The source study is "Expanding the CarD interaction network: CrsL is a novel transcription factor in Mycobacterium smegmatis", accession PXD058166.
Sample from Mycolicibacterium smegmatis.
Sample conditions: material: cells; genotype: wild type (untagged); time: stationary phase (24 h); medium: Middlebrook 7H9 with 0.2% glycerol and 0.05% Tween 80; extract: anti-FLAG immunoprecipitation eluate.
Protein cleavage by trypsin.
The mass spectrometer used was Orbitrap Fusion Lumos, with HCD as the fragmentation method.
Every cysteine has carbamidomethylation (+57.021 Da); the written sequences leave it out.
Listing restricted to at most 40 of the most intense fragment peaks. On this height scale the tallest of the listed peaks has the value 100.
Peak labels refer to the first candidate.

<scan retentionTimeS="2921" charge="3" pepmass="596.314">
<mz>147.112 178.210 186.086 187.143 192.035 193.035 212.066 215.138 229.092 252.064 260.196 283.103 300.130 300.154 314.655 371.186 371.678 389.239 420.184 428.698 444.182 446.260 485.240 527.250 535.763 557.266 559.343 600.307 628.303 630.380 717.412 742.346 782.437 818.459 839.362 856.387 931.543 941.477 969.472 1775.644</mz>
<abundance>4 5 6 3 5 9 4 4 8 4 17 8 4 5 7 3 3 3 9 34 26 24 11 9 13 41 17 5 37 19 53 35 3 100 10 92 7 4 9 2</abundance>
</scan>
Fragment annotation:
818.459 y8
856.387 b8
717.412 y7
557.266 b5
628.303 b6
742.346 b7
428.698 b8^2
444.182 b4
446.260 y4
630.380 y6
260.196 y2
559.343 y5
535.763 b10^2
485.240 b9^2
839.362 b8-NH3
969.472 b9
420.184 b8-NH3^2
527.250 b10-NH3^2
229.092 internal-NN
931.543 y9
314.655 b6^2
186.086 internal-AN
300.154 internal-DIA
600.307 a6
215.138 internal-LT
941.477 a9
147.112 y1
300.130 internal-ANN
371.678 b7^2
389.239 y3
187.143 internal-LT-CO
Likeliest peptide: RGDDIANNLTSAIGELK - 99%
Modified residues: none; Formula: C74H127N23O28; Monoisotopic mass: 1785.9221 Da; Explained intensity: 93%; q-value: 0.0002; Precursor neutral mass: 1785.920 Da